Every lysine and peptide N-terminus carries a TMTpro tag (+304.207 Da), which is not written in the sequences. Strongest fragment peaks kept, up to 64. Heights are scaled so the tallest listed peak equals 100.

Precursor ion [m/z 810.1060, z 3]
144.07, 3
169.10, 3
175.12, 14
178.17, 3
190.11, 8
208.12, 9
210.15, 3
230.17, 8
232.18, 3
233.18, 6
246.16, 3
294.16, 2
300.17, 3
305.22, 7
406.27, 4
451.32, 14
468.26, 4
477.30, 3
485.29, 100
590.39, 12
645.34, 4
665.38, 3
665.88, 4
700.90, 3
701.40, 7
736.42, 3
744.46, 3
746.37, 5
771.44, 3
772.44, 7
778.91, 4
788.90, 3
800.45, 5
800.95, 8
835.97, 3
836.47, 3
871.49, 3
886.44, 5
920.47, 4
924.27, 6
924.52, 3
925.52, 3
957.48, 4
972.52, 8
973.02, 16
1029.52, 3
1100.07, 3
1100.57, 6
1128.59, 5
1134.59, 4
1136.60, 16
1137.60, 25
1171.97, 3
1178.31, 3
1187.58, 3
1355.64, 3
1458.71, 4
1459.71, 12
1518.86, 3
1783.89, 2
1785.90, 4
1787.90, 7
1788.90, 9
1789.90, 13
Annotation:
ion	m/z
y1+	175.12
y2+	246.16
y5+	485.29
y10+	886.44
y11+	957.48
b1+	406.27
b2+	477.30
b3+	590.39
b5+	744.46
b11++	665.38
b12++	700.90
b13++	736.42
b15++	800.45
b16++	835.97
b17++	871.49
b19++	972.52
y3-NH3+	300.17
y5-NH3+	468.26
internal PA	169.10
whole tag	305.22
b11++ iso1	665.88
b15++ iso1	800.95
b16++ iso1	836.47
b19++ iso1	973.02
Top candidate: TALPGRSEAAAAAAGAASDPAAAR
Estimated confidence: very high, 99%
Formula: C95[13C]7H171N31[15N]2O35 | Theoretical neutral mass: 2427.2791 Da | Intensity explained: 49% | Bond coverage: 14 of 23 | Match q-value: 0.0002 | Measured neutral mass: 2427.296 Da | Order taken from the database: P4-G5, R6-A11, S18-D19, P20-A22

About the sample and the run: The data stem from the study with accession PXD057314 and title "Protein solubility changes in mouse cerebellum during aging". Sample species: Mus musculus. Sample details: run type: fraction series; material: cerebellum; fraction: 54. The digestion used trypsin. Mass spectrometer: Orbitrap Exploris 480. Fragmentation method: HCD.